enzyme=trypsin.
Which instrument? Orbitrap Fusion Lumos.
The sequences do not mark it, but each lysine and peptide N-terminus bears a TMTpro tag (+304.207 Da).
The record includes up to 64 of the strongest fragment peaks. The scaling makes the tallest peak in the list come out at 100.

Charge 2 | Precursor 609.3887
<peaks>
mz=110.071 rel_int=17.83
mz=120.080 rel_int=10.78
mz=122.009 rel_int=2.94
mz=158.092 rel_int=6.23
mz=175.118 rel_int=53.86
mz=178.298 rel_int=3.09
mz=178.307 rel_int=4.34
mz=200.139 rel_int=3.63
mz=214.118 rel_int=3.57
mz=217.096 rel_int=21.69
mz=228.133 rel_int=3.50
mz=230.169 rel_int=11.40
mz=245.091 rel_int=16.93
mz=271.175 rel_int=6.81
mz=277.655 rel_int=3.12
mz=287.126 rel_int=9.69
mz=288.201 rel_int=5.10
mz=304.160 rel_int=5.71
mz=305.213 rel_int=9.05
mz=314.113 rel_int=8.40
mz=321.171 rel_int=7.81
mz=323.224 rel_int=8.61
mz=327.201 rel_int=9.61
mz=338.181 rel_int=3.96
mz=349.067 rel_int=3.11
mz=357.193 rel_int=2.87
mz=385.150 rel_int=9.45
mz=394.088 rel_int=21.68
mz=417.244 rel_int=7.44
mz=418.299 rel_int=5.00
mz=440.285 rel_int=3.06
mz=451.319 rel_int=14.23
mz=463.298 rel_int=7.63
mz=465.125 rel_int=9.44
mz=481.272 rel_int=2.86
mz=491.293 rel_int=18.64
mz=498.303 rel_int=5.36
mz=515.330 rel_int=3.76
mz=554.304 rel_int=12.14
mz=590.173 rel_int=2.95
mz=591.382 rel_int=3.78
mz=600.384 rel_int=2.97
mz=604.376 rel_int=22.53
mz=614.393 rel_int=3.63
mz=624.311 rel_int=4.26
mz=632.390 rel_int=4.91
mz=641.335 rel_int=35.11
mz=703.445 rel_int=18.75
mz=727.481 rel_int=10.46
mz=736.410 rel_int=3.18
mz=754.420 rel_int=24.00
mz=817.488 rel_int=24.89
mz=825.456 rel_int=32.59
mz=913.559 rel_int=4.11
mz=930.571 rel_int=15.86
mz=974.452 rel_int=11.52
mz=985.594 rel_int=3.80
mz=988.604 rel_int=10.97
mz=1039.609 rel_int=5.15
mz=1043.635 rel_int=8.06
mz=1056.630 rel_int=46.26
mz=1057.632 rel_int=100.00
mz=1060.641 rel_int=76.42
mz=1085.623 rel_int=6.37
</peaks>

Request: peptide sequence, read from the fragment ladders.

The 2+ precursor ion, m/z 609.3887, has neutral mass 1216.763 Da.

The y-ion series, read from the C-terminus, with a start of 19.018 (water plus a proton):
y1 175.118: +156.100 = R
y2 288.201: +113.083 = L/I
y4 515.330: +227.129 = possibly A + R, or L/I + N, or Q + V (order not shown)
y5 614.393: +99.063 = V
y6 727.481: +113.088 = L/I
The gap from the last y ion to the whole peptide (MH+) is 490.29, which corresponds to W with the terminal +304.21

b series, read from the N-terminus, beginning at a proton (1.007):
b1 491.293: +490.286 = W with the terminal +304.21
b2 604.376: +113.083 = L/I
b3 703.445: +99.069 = V
b4 817.488: +114.043 = N
b5 930.571: +113.083 = L/I
The gap from the last b ion to the whole peptide (MH+, less water) is 269.19, which corresponds to possibly L/I + R (order not shown)

Spectrum assigned to WIVNLIR (calc. 1216.762 Da). Telling L from I takes more than these masses.

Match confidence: 99%
Peak labels:
158.092  y1-NH3
175.118  y1
271.175  y2-NH3
288.201  y2
305.213  tag ion
327.201  int IVN
440.285  int IVNL
463.298  a1
491.293  b1
498.303  y4-NH3
515.330  y4
600.384  p-H2O(2+)
604.376  b2
614.393  y5
703.445  b3
727.481  y6
817.488  b4
930.571  b5